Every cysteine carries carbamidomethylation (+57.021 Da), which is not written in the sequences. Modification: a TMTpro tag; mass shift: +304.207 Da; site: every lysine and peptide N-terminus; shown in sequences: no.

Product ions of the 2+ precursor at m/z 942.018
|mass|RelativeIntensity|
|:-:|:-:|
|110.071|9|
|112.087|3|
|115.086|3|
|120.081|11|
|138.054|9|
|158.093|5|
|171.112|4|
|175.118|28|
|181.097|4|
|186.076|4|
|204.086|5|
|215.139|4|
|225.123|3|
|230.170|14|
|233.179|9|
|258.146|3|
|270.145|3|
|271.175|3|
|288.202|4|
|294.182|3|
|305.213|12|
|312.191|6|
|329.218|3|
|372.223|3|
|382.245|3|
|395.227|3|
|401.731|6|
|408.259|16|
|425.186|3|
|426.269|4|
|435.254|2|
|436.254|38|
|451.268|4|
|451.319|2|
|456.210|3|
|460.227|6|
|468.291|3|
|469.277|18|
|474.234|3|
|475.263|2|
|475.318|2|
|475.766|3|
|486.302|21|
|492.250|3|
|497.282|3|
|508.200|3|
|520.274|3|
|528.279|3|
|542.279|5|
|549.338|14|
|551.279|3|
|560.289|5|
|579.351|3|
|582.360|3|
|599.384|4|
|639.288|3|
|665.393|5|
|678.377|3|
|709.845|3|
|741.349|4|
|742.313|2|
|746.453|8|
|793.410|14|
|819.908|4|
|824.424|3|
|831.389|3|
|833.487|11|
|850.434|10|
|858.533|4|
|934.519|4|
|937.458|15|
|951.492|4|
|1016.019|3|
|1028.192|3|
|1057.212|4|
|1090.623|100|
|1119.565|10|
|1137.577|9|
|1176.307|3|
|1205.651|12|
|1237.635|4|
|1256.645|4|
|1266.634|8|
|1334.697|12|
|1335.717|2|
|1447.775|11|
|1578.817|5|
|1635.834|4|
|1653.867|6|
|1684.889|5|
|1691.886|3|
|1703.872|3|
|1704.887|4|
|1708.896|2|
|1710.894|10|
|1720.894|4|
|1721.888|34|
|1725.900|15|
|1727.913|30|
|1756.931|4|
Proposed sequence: MIEN(deam)GSLSFLPTLR (0.99)
Chemical formula: C78[13C]7H140N18[15N]2O25S
Calculated monoisotopic mass: 1882.0195 Da
Intensity explained: 57%
Bond coverage: 12 of 13
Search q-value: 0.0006
Protein: Biglycan (BGN, P21810)
Species: Homo sapiens
Precursor neutral mass: 1882.021 Da
Interpreted peaks:
112.087,imm(R-NH3)
120.081,imm(F)
158.093,y1-NH3
175.118,y1
215.139,internal TL
258.146,internal GSL
271.175,y2-NH3
288.202,y2
294.182,internal LPT-H2O
305.213,tag ion
312.191,internal LPT
372.223,y3-NH3
408.259,a1
436.254,b1
468.291,y4-H2O
469.277,y4-NH3
486.302,y4
549.338,b2
582.360,y5-NH3
599.384,y5
678.377,b3
746.453,y6
793.410,b4
833.487,y7
850.434,b5
937.458,b6
1090.623,y10
1119.565,b8-H2O
1137.577,b8
1205.651,y11
1266.634,b9-H2O
1334.697,y12
1447.775,y13
1578.817,b12-NH3
1691.886,b13-NH3
1708.896,b13

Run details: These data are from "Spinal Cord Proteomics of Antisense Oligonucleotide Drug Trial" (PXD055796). Material from Homo sapiens was analysed. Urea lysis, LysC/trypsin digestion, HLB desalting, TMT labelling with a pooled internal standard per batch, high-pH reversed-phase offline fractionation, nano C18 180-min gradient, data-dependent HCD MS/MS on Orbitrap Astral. Proteins were proteolysed with trypsin. Acquisition details: instrument Orbitrap Astral, fragmentation HCD.